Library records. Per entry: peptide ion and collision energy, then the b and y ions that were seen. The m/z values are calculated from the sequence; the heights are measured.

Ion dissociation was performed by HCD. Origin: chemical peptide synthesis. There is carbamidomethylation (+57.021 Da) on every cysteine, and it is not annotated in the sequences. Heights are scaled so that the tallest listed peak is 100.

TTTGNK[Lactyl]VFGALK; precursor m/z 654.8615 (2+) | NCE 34
  147.113 <39.5> "y_1"
  203.103 <36.6> "b_2"
  260.197 <32.6> "y_2"
  331.234 <11.4> "y_3"
  388.255 <53.6> "y_4"
  417.758 <2.9> "y_7 2+"
  474.779 <5.2> "y_8 2+"
  475.215 <4.5> "b_5"
  503.290 <1.6> "y_9 2+"
  535.324 <100.0> "y_5"
  553.814 <9.5> "y_10 2+"
  604.338 <1.4> "y_11 2+"
  634.392 <71.3> "y_6"
  675.331 <3.7> "b_6"
  834.508 <38.4> "y_7"
  948.551 <27.5> "y_8"
  1005.573 <76.9> "y_9"
  1106.620 <82.4> "y_10"
  1207.668 <2.7> "y_11"

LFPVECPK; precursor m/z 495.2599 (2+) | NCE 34
  147.113 <28.5> "y_1"
  244.166 <34.8> "y_2"
  261.160 <16.2> "b_2"
  358.213 <2.1> "b_3"
  365.184 <96.0> "y_6 2+"
  404.196 <30.3> "y_3"
  533.239 <52.5> "y_4"
  632.307 <54.7> "y_5"
  729.360 <100.0> "y_6"

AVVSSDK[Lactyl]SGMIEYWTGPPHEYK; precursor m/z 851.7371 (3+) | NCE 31
  147.113 <13.8> "y_1"
  171.113 <100.0> "b_2"
  270.181 <47.5> "b_3"
  310.176 <10.8> "y_2"
  357.213 <4.9> "b_4"
  385.695 <8.6> "y_6 2+"
  452.225 <4.7> "b_9 2+"
  464.730 <10.1> "y_8 2+"
  559.272 <7.2> "b_6"
  574.287 <3.5> "b_11 2+"
  576.278 <3.6> "y_4"
  638.808 <9.7> "b_12 2+"
  639.301 <15.8> "y_10 2+"
  673.330 <17.0> "y_5"
  720.340 <9.8> "b_13 2+"
  759.388 <1.3> "b_7"
  760.364 <5.9> "y_12 2+"
  770.383 <37.1> "y_6"
  827.405 <76.6> "y_7"
  846.420 <8.0> "b_8"
  854.395 <1.5> "y_14 2+"
  897.911 <2.4> "y_15 2+"
  928.452 <40.1> "y_8"
  997.969 <13.9> "y_16 2+"
  1057.996 <1.2> "b_19 2+"
  1098.999 <14.9> "y_18 2+"
  1114.532 <35.3> "y_9"
  1142.515 <8.2> "y_19 2+"
  1192.049 <7.4> "y_20 2+"
  1241.583 <2.2> "y_21 2+"
  1277.595 <17.7> "y_10"
  1406.638 <19.9> "y_11"
  1519.722 <6.4> "y_12"
  1707.784 <13.7> "y_14"
  1794.816 <9.0> "y_15"

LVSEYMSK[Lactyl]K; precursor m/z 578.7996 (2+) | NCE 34
  147.113 <11.9> "y_1"
  213.160 <27.8> "b_2"
  300.192 <5.0> "b_3"
  347.229 <24.3> "y_2"
  434.261 <35.6> "y_3"
  522.258 <4.3> "y_8 2+"
  565.301 <26.0> "y_4"
  728.365 <36.8> "y_5"
  857.407 <13.5> "y_6"
  944.439 <100.0> "y_7"
  1043.508 <12.0> "y_8"

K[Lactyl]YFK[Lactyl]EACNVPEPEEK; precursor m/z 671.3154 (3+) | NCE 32
  147.113 <44.2> "y_1"
  256.131 <3.6> "b_3 2+"
  276.155 <15.1> "y_2"
  316.150 <3.7> "y_5 2+"
  364.187 <14.9> "b_2"
  364.677 <10.8> "y_6 2+"
  405.198 <7.4> "y_3"
  414.211 <3.1> "y_7 2+"
  420.711 <15.9> "b_5 2+"
  456.229 <16.1> "b_6 2+"
  502.251 <94.8> "y_4"
  511.255 <18.1> "b_3"
  586.766 <5.0> "y_10 2+"
  593.266 <3.7> "b_8 2+"
  631.293 <2.6> "y_5"
  711.371 <18.2> "b_4"
  728.346 <100.0> "y_6"
  751.346 <2.5> "y_12 2+"
  755.848 <0.6> "b_11 2+"
  840.414 <22.2> "b_5"
  911.451 <9.4> "b_6"
  941.457 <4.5> "y_8"
  1185.525 <0.7> "b_8"
  1510.688 <1.0> "b_11"

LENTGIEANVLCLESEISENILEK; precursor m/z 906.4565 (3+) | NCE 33
  147.113 <53.6> "y_1"
  243.134 <69.4> "b_2"
  276.155 <25.7> "y_2"
  357.177 <59.0> "b_3"
  389.239 <53.7> "y_3"
  458.225 <19.2> "b_4"
  502.324 <14.4> "y_4"
  616.366 <34.8> "y_5"
  628.330 <24.9> "b_6"
  745.409 <30.5> "y_6"
  782.382 <14.0> "y_13 2+"
  828.410 <17.4> "b_8"
  832.441 <100.0> "y_7"
  942.453 <36.4> "b_9"
  945.525 <53.1> "y_8"
  1041.521 <19.7> "b_10"
  1154.605 <23.8> "b_11"
  1161.600 <59.3> "y_10"
  1290.642 <44.9> "y_11"

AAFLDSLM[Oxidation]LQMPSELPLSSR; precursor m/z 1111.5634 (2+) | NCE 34
  175.119 <100.0> "y_1"
  290.150 <13.9> "b_3"
  559.320 <45.2> "y_5"
  672.404 <20.7> "y_6"
  985.531 <94.3> "y_9"
  1116.572 <26.8> "y_10"
  1244.630 <18.0> "y_11"
  1357.714 <22.6> "y_12"

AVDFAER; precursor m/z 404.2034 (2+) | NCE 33
  171.113 <21.3> "b_2"
  175.119 <36.4> "y_1"
  261.637 <0.5> "y_4 2+"
  286.140 <5.2> "b_3"
  304.162 <4.4> "y_2"
  375.199 <16.5> "y_3"
  522.267 <62.3> "y_4"
  637.294 <100.0> "y_5"
  736.362 <5.1> "y_6"

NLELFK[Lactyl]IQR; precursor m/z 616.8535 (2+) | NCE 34
  175.119 <31.1> "y_1"
  228.134 <44.2> "b_2"
  303.178 <13.9> "y_2"
  357.177 <30.9> "b_3"
  382.227 <3.1> "y_5 2+"
  409.226 <1.3> "b_6 2+"
  416.262 <18.2> "y_3"
  470.261 <3.3> "b_4"
  616.378 <37.4> "y_4"
  617.329 <86.4> "b_5"
  763.446 <68.2> "y_5"
  876.530 <78.9> "y_6"
  930.529 <1.1> "b_7"
  1005.573 <100.0> "y_7"

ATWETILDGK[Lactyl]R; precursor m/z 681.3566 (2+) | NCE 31
  173.092 <10.4> "b_2"
  175.119 <100.0> "y_1"
  359.171 <7.6> "b_3"
  375.235 <3.9> "y_2"
  387.229 <0.6> "y_6 2+"
  432.257 <52.2> "y_3"
  488.214 <3.4> "b_4"
  547.283 <30.1> "y_4"
  594.301 <2.7> "b_10 2+"
  660.367 <62.1> "y_5"
  702.346 <1.2> "b_6"
  773.452 <31.9> "y_6"
  815.430 <1.4> "b_7"
  874.499 <49.9> "y_7"
  1003.542 <40.0> "y_8"
  1187.594 <0.3> "b_10"
  1189.621 <8.2> "y_9"

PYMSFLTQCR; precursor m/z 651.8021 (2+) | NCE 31
  175.119 <100.0> "y_1"
  261.123 <51.6> "b_2"
  339.174 <9.4> "y_5 2+"
  392.164 <22.3> "b_3"
  479.196 <10.0> "b_4"
  564.256 <28.1> "y_4"
  626.264 <4.7> "b_5"
  677.340 <32.3> "y_5"
  739.348 <5.1> "b_6"
  824.408 <30.9> "y_6"
  840.396 <6.7> "b_7"
  911.440 <61.0> "y_7"
  968.455 <4.0> "b_8"
  1042.481 <58.8> "y_8"
  1205.544 <47.8> "y_9"

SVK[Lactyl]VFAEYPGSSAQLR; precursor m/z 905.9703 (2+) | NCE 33
  175.119 <100.0> "y_1"
  288.203 <21.6> "y_2"
  387.224 <20.6> "b_3"
  661.363 <9.4> "y_6"
  815.437 <37.7> "y_8"
  978.500 <15.4> "y_9"
  1093.556 <23.6> "b_9"
  1107.543 <13.9> "y_10"
  1178.580 <20.8> "y_11"
  1325.648 <31.7> "y_12"
  1424.717 <14.3> "y_13"
  1636.822 <11.7> "b_15"

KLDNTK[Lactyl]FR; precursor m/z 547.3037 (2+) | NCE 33
  175.119 <9.1> "y_1"
  242.186 <6.4> "b_2"
  322.187 <5.5> "y_2"
  357.213 <6.7> "b_3"
  386.714 <0.3> "b_6 2+"
  471.256 <1.0> "b_4"
  522.303 <7.9> "y_3"
  572.304 <0.7> "b_5"
  623.351 <11.7> "y_4"
  737.394 <36.4> "y_5"
  772.420 <1.8> "b_6"
  852.421 <100.0> "y_6"
  919.488 <1.2> "b_7"
  965.505 <78.7> "y_7"